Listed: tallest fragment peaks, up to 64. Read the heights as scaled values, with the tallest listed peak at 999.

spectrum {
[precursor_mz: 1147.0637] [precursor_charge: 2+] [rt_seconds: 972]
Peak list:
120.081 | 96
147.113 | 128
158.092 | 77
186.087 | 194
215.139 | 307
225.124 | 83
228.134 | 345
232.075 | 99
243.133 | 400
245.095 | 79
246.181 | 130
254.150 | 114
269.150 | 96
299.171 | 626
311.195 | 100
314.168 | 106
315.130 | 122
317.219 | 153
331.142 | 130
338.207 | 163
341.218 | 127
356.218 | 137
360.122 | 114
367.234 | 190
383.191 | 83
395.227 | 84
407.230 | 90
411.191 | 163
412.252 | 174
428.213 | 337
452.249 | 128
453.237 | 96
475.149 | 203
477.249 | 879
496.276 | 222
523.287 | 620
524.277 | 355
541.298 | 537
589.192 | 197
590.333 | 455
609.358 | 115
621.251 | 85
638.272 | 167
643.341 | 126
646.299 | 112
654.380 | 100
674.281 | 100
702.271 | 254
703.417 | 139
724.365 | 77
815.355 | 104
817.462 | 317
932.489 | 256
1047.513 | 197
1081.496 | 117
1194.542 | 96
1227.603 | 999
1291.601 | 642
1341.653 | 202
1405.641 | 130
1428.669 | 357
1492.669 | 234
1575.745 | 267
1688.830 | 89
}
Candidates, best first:
* ELLNALFSNPM[Oxidation]DDNLIC[Carbamidomethyl]AVK [confident, 99%]
Modified residues: oxidation on M11 and carbamidomethylation on C17; Theoretical neutral mass: 2292.1130 Da; Precursor error: -0.1 ppm; Matched intensity: 81%; Precursor neutral mass: 2292.113 Da
Peak identities: 147.113: y1+; 246.181: y2+; 317.219: y3+; 477.249: y4+; 590.333: y5+; 703.417: y6+; 817.462: y7+; 932.489: y8+; 1047.513: y9+; 1194.542: y10+; 1291.601: y11+; 646.299: y11++; 1405.641: y12+; 1492.669: y13+; 243.133: b2+; 356.218: b3+; 541.298: b5+; 654.380: b6+; 1227.603: y11-CH4SO+; 1341.653: y12-CH4SO+; 1428.669: y13-CH4SO+; 1575.745: y14-CH4SO+; 1688.830: y15-CH4SO+; 225.124: b2-H2O+; 338.207: b3-H2O+; 452.249: b4-H2O+; 453.237: b4-NH3+; 523.287: b5-H2O+; 524.277: b5-NH3+; 215.139: a2+; 158.092: internal NA-CO; 186.087: internal NA; 228.134: internal LN; 232.075: internal C[Carbamidomethyl]A; 245.095: internal PM[Oxidation]; 299.171: internal LNA; 331.142: internal C[Carbamidomethyl]AV; 341.218: internal LLN; 360.122: internal PM[Oxidation]D; 412.252: internal LLNA; 475.149: internal PM[Oxidation]DD; 589.192: internal PM[Oxidation]DDN; 702.271: internal PM[Oxidation]DDNL; 120.081: Imm-F

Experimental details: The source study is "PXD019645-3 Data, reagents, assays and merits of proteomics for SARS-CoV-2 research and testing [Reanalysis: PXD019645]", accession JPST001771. Sample details: material: cells. Enzyme: trypsin. Acquisition was done on Orbitrap Fusion Lumos.